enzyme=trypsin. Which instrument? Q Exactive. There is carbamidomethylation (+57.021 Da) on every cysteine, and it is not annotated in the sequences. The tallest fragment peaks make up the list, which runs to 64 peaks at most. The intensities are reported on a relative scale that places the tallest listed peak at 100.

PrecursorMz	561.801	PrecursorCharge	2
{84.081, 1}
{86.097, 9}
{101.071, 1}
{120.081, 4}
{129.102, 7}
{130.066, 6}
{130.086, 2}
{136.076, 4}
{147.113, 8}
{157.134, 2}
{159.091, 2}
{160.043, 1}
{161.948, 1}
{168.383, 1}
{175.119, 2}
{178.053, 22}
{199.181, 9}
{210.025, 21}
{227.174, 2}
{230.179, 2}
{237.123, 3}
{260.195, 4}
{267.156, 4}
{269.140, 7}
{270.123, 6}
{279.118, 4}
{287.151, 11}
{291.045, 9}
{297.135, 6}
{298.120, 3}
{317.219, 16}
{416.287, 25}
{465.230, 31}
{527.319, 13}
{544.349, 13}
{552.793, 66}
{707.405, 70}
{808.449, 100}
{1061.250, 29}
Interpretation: QWTYQVGLK, 99%
Mods: none
Molecular formula: C53H79N13O14
Cleavages seen: 7 of 8
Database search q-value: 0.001
Residues the ladder does not order: Q1-W2
Labelled peaks: y1+ at 147.113 | y2+ at 260.195 | y3+ at 317.219 | y4+ at 416.287 | y5+ at 544.349 | y6+ at 707.405 | y7+ at 808.449 | y1-H2O+ at 129.102 | y1-NH3+ at 130.086 | y5-NH3+ at 527.319 | b2-H2O+ at 297.135 | b2-NH3+ at 298.120 | a1+ at 101.071 | a2+ at 287.151 | p-H2O++ at 552.793 | immonium K-NH3 at 84.081 | immonium L/I at 86.097 | immonium Y at 136.076 | immonium W at 159.091